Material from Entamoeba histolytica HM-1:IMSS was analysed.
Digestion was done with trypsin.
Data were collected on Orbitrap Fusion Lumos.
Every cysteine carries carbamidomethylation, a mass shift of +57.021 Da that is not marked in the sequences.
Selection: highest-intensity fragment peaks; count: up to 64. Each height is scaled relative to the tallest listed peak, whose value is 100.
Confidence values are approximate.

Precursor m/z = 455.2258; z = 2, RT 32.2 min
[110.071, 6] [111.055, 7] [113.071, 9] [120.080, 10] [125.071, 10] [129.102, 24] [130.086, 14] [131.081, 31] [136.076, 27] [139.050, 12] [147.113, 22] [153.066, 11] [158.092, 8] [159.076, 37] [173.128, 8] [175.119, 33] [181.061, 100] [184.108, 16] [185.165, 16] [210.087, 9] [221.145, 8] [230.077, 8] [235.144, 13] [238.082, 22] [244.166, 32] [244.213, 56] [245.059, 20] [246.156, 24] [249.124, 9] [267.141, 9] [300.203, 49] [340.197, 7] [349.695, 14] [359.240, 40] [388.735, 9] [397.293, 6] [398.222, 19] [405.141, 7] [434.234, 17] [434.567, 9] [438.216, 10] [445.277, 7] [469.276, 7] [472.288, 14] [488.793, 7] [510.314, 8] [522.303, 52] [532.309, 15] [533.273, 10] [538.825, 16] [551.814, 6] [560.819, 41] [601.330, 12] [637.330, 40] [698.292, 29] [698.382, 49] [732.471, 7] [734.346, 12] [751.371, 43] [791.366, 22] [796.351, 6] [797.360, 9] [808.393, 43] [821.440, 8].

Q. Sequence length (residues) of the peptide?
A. Its length is 8 residues.

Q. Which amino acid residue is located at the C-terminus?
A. R = arginine.

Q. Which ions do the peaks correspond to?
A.
y1 +R	175.119
y2 +A	246.156
y3 +L	359.240
y4 +Y	522.303
y5 +D	637.330
y6 +N	751.371
y7 +G	808.393
b2 +TG	159.076
y1-NH3	158.092
y6-NH3	734.346
y7-NH3	791.366
a2	131.081
immonium Y	136.076

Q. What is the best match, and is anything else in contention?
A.
1. TGNDYLAR [near certain]

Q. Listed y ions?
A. y1, y2, y3, y4, y5, y6 and y7.

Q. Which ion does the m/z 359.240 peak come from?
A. The signal at m/z 359.240 corresponds to y3, namely the last 3 residues (LAR), charge 1+.

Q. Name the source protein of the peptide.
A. BRO1 domain-containing protein (EHI_165220, C4M203), residues 386 to 393.